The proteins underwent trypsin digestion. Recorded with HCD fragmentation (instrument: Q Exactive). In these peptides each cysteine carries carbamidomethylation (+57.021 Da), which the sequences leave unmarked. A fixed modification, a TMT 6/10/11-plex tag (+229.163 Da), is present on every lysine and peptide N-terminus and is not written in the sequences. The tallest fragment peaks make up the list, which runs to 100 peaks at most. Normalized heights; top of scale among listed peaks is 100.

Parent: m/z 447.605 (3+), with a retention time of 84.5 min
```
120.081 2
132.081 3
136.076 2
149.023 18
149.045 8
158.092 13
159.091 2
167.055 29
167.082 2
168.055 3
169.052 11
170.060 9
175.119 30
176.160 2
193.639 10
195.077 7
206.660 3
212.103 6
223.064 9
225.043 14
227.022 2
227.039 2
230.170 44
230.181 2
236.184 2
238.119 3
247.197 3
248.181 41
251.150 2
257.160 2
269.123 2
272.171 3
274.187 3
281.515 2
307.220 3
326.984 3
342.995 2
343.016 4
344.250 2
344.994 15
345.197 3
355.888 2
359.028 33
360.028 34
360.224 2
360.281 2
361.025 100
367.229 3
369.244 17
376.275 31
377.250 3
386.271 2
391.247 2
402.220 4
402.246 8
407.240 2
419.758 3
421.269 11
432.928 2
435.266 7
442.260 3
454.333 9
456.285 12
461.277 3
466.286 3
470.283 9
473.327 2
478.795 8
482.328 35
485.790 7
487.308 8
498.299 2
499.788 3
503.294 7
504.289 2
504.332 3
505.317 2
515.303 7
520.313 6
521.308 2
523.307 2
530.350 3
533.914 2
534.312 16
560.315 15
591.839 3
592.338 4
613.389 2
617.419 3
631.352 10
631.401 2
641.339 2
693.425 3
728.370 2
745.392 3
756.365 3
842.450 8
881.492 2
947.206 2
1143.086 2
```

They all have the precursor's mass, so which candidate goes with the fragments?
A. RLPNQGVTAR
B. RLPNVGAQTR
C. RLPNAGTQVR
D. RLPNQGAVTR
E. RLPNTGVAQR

The peptide is RLPNAGTQVR (C).

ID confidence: firm, 99%
Assignments:
175.12  y1+
274.19  y2+
402.25  y3+
503.29  y4+
560.32  y5+
631.35  y6+
745.39  y7+
842.45  y8+
386.27  b1+
193.64  b1++
391.25  b5++
419.76  b6++
470.28  b7++
534.31  b8++
158.09  y1-NH3+
257.16  y2-NH3+
728.37  y7-NH3+
482.33  b2-NH3+
693.43  b4-NH3+
461.28  b7-H2O++
230.17  whole tag